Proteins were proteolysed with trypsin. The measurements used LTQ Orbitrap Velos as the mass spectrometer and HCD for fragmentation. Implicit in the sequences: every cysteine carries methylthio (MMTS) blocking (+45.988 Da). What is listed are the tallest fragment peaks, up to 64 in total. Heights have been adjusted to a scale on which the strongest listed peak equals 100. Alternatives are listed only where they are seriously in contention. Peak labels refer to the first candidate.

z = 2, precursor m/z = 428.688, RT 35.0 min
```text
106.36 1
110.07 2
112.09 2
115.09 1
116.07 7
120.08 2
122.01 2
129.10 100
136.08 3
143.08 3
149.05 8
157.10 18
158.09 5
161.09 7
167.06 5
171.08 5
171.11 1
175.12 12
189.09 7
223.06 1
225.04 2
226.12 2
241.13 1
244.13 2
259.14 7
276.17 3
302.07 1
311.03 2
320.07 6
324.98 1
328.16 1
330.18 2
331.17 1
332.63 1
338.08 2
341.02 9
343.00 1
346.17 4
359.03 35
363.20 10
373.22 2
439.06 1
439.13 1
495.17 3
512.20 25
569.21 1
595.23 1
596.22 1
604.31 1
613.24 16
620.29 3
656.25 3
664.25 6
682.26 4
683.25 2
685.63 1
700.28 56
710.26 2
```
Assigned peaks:
m/z 129.10: a_2+
m/z 700.28: y_6+
m/z 512.20: y_4+
m/z 157.10: b_2+
m/z 613.24: y_5+
m/z 175.12: y_1+
m/z 363.20: y_3+
m/z 189.09: int(ST)
m/z 161.09: int(ST-CO)
m/z 259.14: y_2-NH3+
m/z 320.07: int(STC-H2O)
m/z 158.09: y_1-NH3+
m/z 171.08: int(ST-H2O)
m/z 346.17: y_3-NH3+
m/z 276.17: y_2+
m/z 495.17: y_4-NH3+
m/z 683.25: y_6-NH3+
m/z 226.12: b_3-H2O+
m/z 112.09: immonium R-NH3
m/z 338.08: int(STC)
m/z 244.13: b_3+
m/z 595.23: y_5-H2O+
m/z 596.22: y_5-NH3+
Suggested sequence: GVSTCSTR, probability 0.99
Modifications: only the fixed ones
Elemental formula: C31H57N11O13S2
Calculated mass: 855.3579 Da
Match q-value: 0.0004
Measured neutral mass: 855.361 Da